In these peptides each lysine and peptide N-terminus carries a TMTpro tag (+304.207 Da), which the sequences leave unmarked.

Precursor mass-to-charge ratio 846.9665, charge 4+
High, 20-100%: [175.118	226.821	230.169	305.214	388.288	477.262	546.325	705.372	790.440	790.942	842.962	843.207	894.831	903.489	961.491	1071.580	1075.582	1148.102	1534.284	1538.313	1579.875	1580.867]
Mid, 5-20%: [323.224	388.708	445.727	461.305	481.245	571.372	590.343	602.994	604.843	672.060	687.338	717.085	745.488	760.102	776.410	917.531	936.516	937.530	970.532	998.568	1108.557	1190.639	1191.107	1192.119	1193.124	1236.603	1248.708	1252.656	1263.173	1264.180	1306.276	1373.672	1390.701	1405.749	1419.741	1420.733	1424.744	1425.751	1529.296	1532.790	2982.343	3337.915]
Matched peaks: 175.118 = y1 | 546.325 = y6^2 | 1579.875 = y10 | 790.440 = y10^2 | 717.085 = y12^3 | 477.262 = b2 | 590.343 = b3 | 705.372 = b4 | 776.410 = b5 | 961.491 = b7 | 1108.557 = b8 | 1236.603 = b9 | 1373.672 = b10 | 687.338 = b10^2 | 903.489 = b11^2 | 305.214 = intact tag | 790.942 = y10^2 isotope | 1580.867 = y10 isotope
Sequences that fit:
1. GDIDANAFQHKPYLDQQLKDR | 0.65
2. GDIDANAFQHKPYLDQQIKDR | 0.35

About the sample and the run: The peptides come from proteins digested with trypsin. Instrument: Orbitrap Fusion Lumos.